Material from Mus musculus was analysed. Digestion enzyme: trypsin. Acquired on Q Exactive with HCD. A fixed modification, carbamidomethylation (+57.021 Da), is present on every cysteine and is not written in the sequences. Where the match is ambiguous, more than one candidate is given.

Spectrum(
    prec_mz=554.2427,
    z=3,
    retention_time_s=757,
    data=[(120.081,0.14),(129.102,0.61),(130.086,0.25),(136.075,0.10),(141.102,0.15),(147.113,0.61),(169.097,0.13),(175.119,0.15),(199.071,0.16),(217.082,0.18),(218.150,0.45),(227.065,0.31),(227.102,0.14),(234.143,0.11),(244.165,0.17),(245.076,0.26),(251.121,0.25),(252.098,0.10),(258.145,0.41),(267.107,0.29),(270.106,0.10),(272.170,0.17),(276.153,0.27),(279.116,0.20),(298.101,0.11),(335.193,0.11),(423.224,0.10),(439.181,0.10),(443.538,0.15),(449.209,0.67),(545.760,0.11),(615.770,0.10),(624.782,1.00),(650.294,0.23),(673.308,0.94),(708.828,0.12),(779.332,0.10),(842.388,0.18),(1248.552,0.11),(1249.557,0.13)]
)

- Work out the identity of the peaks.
  129.102 is y1-H2O; 130.086 is y1-NH3; 141.102 is internal AP-CO; 147.113 is y1; 169.097 is internal AP; 217.082 is a2; 218.150 is y2; 227.065 is b2-H2O; 227.102 is internal PE; 245.076 is b2; 258.145 is internal KE; 298.101 is b3-H2O; 439.181 is internal PPED; 449.209 is y12³⁺; 615.770 is y11-H2O²⁺; 624.782 is y11²⁺; 650.294 is y6; 673.308 is y12²⁺; 708.828 is y13²⁺; 779.332 is y7; 1248.552 is y11; 1249.557 is y11 iso1

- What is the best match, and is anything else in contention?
  EDAPPEDKESESEAK (99%)